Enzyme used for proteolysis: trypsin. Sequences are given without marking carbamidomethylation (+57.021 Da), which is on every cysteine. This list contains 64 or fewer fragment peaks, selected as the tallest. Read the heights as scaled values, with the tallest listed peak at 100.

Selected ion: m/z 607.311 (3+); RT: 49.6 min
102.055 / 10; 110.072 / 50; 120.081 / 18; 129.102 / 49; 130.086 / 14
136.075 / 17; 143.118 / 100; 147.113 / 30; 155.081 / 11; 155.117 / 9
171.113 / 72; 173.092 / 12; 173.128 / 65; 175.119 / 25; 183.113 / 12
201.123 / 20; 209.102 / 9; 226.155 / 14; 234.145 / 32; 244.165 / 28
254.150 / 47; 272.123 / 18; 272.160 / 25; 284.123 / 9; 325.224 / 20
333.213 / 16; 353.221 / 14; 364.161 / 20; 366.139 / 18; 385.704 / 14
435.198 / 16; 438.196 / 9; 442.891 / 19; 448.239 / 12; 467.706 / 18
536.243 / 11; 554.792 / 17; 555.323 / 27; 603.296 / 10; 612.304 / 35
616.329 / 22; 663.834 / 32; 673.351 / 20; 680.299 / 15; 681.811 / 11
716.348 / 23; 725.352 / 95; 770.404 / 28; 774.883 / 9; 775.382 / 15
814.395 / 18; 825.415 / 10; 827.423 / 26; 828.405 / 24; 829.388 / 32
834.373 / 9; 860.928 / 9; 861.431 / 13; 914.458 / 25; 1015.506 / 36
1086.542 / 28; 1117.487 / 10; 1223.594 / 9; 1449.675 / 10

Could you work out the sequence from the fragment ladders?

The precursor, m/z 607.311 with charge state 3+, has neutral mass 1818.911 Da.

y ladder as read from the C-terminus, with water plus a proton (19.018) as the base:
y1 147.113: +128.095 = K
y2 234.145: +87.032 = S
y3 333.213: +99.068 = V
y4 448.239: +115.026 = D
y6 616.329: +168.090 = possibly A + P
y7 673.351: +57.022 = G
y8 770.404: +97.053 = P
y9 827.423: +57.019 = G
y10 914.458: +87.035 = S
y11 1015.506: +101.048 = T
y12 1086.542: +71.036 = A
y13 1223.594: +137.052 = H
From: last y ion; to: whole peptide (MH+); difference: 596.32 = an open gap

The b-ion series, read from the N-terminus, with a start of 1.007 (one proton):
b2 171.113: +170.106 = possibly A + V, or G + L/I
b3 272.160: +101.047 = T

Given the precursor mass, the b ion at 272.160 and the y ion at 1223.594 break bonds that are 325.17 apart: an open gap

That gives [170.106 Da]T[325.17 Da]HATSGPG[168.090 Da]DVSK; these steps do not settle the rest.

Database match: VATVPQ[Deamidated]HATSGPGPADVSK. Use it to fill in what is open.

170.106 = VA (calculated 170.106)
325.17 = VPQ[Deamidated] (calculated 325.164)
168.090 = PA (calculated 168.090)
Its calculated mass is 1818.911 Da, and the precursor gives 1818.911.

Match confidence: 95%
Annotated peaks: 110.072 (immonium H), 129.102 (y1-H2O), 130.086 (y1-NH3), 143.118 (a2), 147.113 (y1), 155.081 (int GP), 171.113 (b2), 173.092 (int AT), 173.128 (int TV-CO), 183.113 (int TV-H2O), 201.123 (int TV), 209.102 (int HA), 234.145 (y2), 244.165 (a3), 254.150 (b3-H2O), 272.160 (b3), 284.123 (int PAD), 333.213 (y3), 353.221 (b4-H2O), 364.161 (int PQ[Deamidated]H), 385.704 (y8(2+)), 435.198 (int PQ[Deamidated]HA), 438.196 (int PGPAD), 448.239 (y4), 536.243 (int PQ[Deamidated]HAT), 603.296 (y13-H2O(2+)), 612.304 (y13(2+)), 616.329 (y6), 673.351 (y7), 716.348 (y15-H2O(2+)), 725.352 (y15(2+)), 770.404 (y8), 774.883 (y16(2+)), 775.382 (y16(2+) 13C), 825.415 (y17(2+)), 827.423 (y9), 828.405 (b18-H2O(2+)), 860.928 (y18(2+)), 861.431 (y18(2+) 13C), 914.458 (y10), 1015.506 (y11), 1086.542 (y12), 1223.594 (y13)